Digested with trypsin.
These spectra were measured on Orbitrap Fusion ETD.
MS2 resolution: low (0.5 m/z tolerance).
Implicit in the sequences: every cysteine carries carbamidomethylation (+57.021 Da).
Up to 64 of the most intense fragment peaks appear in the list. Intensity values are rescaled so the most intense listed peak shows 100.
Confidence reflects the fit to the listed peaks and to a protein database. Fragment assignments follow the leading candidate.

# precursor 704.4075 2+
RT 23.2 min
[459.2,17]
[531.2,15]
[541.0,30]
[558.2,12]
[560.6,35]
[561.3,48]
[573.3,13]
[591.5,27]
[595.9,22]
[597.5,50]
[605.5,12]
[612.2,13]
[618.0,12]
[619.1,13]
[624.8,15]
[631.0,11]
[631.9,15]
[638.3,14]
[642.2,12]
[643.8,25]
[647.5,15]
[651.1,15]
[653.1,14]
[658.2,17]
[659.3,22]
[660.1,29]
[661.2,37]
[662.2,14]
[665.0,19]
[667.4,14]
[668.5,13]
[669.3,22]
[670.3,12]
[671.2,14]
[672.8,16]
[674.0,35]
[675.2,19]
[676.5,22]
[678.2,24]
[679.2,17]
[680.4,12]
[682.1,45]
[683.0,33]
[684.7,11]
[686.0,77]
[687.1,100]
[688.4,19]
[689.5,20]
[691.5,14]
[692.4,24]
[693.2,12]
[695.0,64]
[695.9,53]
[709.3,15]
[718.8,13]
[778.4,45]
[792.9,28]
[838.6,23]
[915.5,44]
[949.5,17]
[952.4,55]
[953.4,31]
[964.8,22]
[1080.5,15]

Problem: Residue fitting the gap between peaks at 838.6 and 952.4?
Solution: Observed difference: 113.8. Matching residue: asparagine (N). Residue mass: 114.0.

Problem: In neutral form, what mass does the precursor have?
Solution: A neutral mass of 1406.800 Da follows from (m/z − 1.00728) × 2.

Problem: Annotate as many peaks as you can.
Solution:
* 459.2 = y4
* 541.0 = y9^2+
* 597.5 = y10^2+
* 709.3 = y6
* 838.6 = y7
* 949.5 = b8
* 952.4 = y8
* 953.4 = y8 isotope
* 1080.5 = y9

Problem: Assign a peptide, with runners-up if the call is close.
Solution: TLLKNEHIQVGR
Confidence: 99%
Other candidates: none close

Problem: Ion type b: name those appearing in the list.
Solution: b8.

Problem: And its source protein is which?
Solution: DnaJ homolog subfamily C member 10 (Dnajc10, Q9DC23), residues 389 to 400.

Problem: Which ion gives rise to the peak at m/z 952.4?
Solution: The signal at m/z 952.4 corresponds to y8, namely the last 8 residues (NEHIQVGR), charge 1+.